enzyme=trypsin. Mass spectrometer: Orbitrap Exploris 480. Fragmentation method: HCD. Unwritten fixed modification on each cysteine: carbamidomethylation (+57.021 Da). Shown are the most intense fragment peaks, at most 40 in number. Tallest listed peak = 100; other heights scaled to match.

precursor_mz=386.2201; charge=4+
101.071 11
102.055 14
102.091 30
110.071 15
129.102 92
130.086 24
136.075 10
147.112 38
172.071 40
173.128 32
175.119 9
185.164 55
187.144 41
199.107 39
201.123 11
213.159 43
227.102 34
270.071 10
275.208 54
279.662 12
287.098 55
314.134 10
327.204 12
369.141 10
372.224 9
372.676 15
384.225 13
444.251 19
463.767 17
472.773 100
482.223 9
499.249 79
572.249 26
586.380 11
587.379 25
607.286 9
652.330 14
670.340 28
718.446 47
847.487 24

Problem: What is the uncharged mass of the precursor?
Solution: Using (m/z − 1.00728) × 4, the mass is 1540.851 Da.

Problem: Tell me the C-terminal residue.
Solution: K, lysine.

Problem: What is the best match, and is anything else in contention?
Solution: IVNGDVPESLKDKK [0.99]

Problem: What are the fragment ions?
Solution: y8 2+ (472.77) | y1-H2O (129.10) | b5 (499.25) | a2 (185.16) | int. NGD (287.10) | y2 (275.21) | y6 (718.45) | b2 (213.16) | int. NG (172.07) | int. PE-CO (199.11) | y1 (147.11) | int. PE (227.10) | int. SL-CO (173.13) | int. PESLKD (670.34) | y7 (847.49) | y1-NH3 (130.09) | y8-H2O 2+ (463.77) | imm(E) (102.06) | b4 (384.23) | b3 (327.20) | int. SL (201.12) | int. PES (314.13) | y3-H2O (372.22) | b5-NH3 (482.22)

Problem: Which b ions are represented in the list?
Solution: b2, b3, b4 and b5.

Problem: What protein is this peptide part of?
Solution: Chaperone protein ClpB (clpB, Q1MBB5, Rhizobium johnstonii), residues 224 to 237 (shared; other genes: 1).

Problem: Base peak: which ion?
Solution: m/z 472.773 is identified as y8 2+, representing the last 8 residues (PESLKDKK), charge 2+.